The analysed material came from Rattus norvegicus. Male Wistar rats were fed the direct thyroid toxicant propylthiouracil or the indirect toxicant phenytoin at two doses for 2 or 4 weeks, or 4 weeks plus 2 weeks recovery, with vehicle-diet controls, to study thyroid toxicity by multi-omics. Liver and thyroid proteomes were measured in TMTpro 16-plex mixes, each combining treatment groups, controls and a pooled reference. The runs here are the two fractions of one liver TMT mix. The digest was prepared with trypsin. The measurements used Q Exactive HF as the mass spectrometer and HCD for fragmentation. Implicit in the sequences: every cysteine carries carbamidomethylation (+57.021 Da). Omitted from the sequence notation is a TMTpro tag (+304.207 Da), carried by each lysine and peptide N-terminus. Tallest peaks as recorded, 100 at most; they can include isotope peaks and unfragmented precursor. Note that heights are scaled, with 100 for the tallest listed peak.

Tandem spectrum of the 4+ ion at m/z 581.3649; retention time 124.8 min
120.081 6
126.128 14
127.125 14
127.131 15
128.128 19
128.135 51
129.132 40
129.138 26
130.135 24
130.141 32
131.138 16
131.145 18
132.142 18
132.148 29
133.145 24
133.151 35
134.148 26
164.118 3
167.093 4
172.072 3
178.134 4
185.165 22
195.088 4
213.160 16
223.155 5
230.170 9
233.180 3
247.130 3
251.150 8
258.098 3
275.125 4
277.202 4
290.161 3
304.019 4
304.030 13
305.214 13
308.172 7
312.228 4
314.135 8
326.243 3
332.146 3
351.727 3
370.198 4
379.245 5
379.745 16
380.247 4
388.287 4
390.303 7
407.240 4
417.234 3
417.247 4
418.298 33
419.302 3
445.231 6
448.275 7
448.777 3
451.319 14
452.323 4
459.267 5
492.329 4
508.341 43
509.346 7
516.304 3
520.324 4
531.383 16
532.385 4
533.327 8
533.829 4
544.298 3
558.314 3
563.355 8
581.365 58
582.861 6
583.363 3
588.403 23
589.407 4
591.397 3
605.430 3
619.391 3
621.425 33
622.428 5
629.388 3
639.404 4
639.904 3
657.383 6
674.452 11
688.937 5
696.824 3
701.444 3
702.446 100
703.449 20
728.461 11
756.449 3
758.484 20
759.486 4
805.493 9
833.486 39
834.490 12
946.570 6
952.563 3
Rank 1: LLGNMIVIVLGHHLGK
Reliability: very high
Modifications: only the fixed ones; Molecular formula: C95[13C]14H186N24[15N]4O24S; Theoretical neutral mass: 2321.4267 Da; Share of listed intensity explained: 87%; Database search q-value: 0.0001; Order not shown by the fragments: I8-V9
Fragment matches:
126.13,tag reporter
127.13,tag reporter
127.13,tag reporter
128.13,tag reporter
128.14,tag reporter
129.13,tag reporter
129.14,tag reporter
130.14,tag reporter
130.14,tag reporter
131.14,tag reporter
131.15,tag reporter
132.14,tag reporter
132.15,tag reporter
133.15,tag reporter
133.15,tag reporter
134.15,tag reporter
167.09,int GH-CO
172.07,int GN
185.17,int IV-CO
195.09,int GH
213.16,int IV
223.16,int HL-CO
247.13,int HH-CO
251.15,int HL
275.13,int HH
305.21,whole tag
308.17,int LGH
312.23,int VIV
326.24,int IVI
332.15,int GHH
379.75,y4^2
380.25,y4^2+i
390.30,a1
407.24,int VLGH
418.30,b1
419.30,b1+i
445.23,int LGHH
448.28,y5^2
448.78,y5^2+i
451.32,y1
452.32,y1+i
508.34,y2
509.35,y2+i
531.38,b2
532.39,b2+i
533.33,y7^2
533.83,y7^2+i
581.37,p^4
588.40,b3
589.41,b3+i
621.43,y3
622.43,y3+i
639.40,y9^2
639.90,y9^2+i
674.45,a4
688.94,y10^2
702.45,b4
703.45,b4+i
758.48,y4
759.49,y4+i
805.49,a5
833.49,b5
834.49,b5+i
946.57,b6
952.56,y6